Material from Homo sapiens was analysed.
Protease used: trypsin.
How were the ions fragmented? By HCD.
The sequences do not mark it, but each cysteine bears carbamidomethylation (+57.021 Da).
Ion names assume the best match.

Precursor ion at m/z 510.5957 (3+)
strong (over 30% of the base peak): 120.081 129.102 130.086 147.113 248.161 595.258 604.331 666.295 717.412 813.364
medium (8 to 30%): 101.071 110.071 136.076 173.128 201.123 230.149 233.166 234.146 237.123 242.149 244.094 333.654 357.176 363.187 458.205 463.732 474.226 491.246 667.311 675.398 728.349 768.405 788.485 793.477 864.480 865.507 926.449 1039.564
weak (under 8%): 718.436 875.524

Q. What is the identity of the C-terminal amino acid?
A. K, that is, lysine.

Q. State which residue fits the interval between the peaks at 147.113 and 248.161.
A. That is a gap of 101.048, so it matches threonine (T) (residue mass 101.048).

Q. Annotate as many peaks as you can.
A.
m/z 147.113: y1 +K
m/z 248.161: y2 +T
m/z 363.187: y3 +D
m/z 491.246: y4 +Q
m/z 604.331: y5 +L
m/z 717.412: y6 +I
m/z 864.480: y7 +F
m/z 595.258: b5
m/z 666.295: b6 +A
m/z 333.654: b6++
m/z 813.364: b7 +F
m/z 926.449: b8 +I
m/z 463.732: b8++
m/z 129.102: y1-H2O
m/z 130.086: y1-NH3
m/z 230.149: y2-H2O
m/z 237.123: y4-H2O++
m/z 242.149: int LQ
m/z 244.094: int QD
m/z 357.176: int LQD
m/z 101.071: immonium Q
m/z 110.071: immonium H
m/z 120.081: immonium F

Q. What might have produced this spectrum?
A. DGERHAFILQDTK
Confidence in the match: secure, 99%
Could also be: none

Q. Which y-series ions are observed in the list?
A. y1, y2, y3, y4, y5, y6 and y7.